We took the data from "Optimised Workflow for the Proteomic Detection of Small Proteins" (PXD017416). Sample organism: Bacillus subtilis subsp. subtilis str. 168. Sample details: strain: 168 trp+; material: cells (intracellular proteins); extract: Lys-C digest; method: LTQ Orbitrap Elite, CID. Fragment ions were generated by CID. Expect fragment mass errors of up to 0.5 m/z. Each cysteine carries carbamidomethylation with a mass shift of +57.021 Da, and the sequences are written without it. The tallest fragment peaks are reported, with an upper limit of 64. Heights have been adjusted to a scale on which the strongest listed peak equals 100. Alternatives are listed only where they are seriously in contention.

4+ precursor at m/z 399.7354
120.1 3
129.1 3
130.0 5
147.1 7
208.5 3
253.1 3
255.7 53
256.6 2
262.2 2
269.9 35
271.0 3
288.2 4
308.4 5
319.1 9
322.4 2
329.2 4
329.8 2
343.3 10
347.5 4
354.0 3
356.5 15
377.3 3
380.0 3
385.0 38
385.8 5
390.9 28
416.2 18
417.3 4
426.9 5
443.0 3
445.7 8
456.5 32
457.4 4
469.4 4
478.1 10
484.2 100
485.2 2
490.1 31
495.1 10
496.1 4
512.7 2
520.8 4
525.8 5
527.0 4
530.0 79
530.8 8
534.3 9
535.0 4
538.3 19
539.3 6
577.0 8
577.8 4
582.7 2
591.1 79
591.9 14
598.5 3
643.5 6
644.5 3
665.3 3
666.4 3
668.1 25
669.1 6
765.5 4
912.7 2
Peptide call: IRMHFIRILPGDK
Conf.: almost certain
Modifications: none
Calculated mass: 1594.9130 Da
Explained intensity: 65%
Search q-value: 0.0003
Protein: Translation initiation factor IF-1 (infA, P20458)
Location: 40-52
Order not fixed by the main ion series: R2-M3, I6-R7
Peak labels:
F immonium: 120.1
y1-H2O: 129.1
y1: 147.1
b2-NH3: 253.1
y2: 262.2
b4²⁺: 269.9
y3: 319.1
b5²⁺: 343.3
b8³⁺: 356.5
b6-H2O²⁺ or y7-H2O²⁺: 390.9
y4: 416.2
y4 M+1: 417.3
b11³⁺: 445.7
y8²⁺: 456.5
b7²⁺: 478.1
b12³⁺: 484.2
y12³⁺: 495.1
y9²⁺: 530.0
b8²⁺: 534.3
b4: 538.3
b4 M+1: 539.3
b9²⁺: 591.1
y10²⁺: 598.5
b11²⁺: 668.1